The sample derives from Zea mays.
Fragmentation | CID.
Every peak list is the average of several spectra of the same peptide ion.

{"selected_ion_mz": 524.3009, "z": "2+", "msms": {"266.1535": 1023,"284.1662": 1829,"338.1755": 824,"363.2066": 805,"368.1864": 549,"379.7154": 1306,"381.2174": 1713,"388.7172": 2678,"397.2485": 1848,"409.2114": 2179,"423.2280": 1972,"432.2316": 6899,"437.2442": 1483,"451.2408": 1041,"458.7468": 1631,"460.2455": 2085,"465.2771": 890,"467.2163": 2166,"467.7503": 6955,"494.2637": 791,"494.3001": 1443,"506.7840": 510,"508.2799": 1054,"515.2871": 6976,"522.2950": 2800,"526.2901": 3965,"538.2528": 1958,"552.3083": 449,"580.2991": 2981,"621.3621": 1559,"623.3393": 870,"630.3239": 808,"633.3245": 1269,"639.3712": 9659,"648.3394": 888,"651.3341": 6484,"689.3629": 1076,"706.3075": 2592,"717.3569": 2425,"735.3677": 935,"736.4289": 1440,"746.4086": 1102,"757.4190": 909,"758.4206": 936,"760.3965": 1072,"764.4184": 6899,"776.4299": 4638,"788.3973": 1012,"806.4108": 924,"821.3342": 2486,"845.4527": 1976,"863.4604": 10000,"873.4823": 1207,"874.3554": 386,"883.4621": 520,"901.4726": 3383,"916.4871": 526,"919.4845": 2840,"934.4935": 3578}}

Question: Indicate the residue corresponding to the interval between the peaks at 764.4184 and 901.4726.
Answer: The gap amounts to 137.0542; the matching residue is histidine (H) at residue mass 137.0589.

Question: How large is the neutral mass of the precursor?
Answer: 1046.587 Da, the result of (m/z minus 1.00728) times 2.

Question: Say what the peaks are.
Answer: 266.1535 y2-H2O; 284.1662 y2; 338.1755 int(SHL); 379.7154 y6-H2O++; 381.2174 a4; 388.7172 y6++; 397.2485 y3; 409.2114 b4; 423.2280 y7-H2O++; 432.2316 y7++; 451.2408 b8++; 458.7468 y8-H2O++; 467.2163 int(SHLE); 467.7503 y8++; 494.3001 a5; 508.2799 y4-H2O; 515.2871 parent-H2O++; 522.2950 b5; 526.2901 y4; 621.3621 y5-H2O; 623.3393 a6; 633.3245 b6-H2O; 639.3712 y5; 651.3341 b6; 736.4289 a7; 746.4086 b7-H2O; 758.4206 y6-H2O; 764.4184 b7; 776.4299 y6; 845.4527 y7-H2O; 863.4604 y7; 873.4823 a8; 883.4621 b8-H2O; 901.4726 b8; 916.4871 y8-H2O; 934.4935 y8

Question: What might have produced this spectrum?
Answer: LASHLELHK - 0.99